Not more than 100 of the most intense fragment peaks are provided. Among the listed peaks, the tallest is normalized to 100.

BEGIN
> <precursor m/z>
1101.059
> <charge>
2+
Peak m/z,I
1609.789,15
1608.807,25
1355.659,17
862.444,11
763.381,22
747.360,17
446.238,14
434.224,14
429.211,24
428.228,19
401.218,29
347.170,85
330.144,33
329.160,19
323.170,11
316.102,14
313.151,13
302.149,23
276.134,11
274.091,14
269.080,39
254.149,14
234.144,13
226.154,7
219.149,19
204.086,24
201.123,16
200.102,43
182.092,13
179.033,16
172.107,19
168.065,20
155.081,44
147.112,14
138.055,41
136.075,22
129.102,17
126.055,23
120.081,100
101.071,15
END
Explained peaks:
y1 147.112
y2 234.144
y4 434.224
y7 763.381
y8 862.444
y13 1355.659
y16 1608.807
b2 200.102
b3 347.170
b4 446.238
y1-H2O 129.102
b2-H2O 182.092
b3-H2O 329.160
b3-NH3 330.144
b4-H2O 428.228
b4-NH3 429.211
a1 101.071
a2 172.107
internal-PG 155.081
internal-SL 201.123
internal-PGV 254.149
internal-FPG 302.149
internal-VFPG 401.218
immonium F 120.081
immonium Y 136.075
Putative IDs:
  QAFVFPGVSATAYVSLEAESK (prob. 99%)
Elemental formula: C101H153N23O32
Backbone bonds with an ion: 10 of 20
Protein: C-reactive protein (Crp, P48199)
Residues: 26-46
Measured neutral mass: 2200.103 Da

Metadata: Sample species: Rattus norvegicus. Experimental condition: method: nanoLC-MS/MS, data-dependent acquisition, label-free. Protein cleavage by trypsin.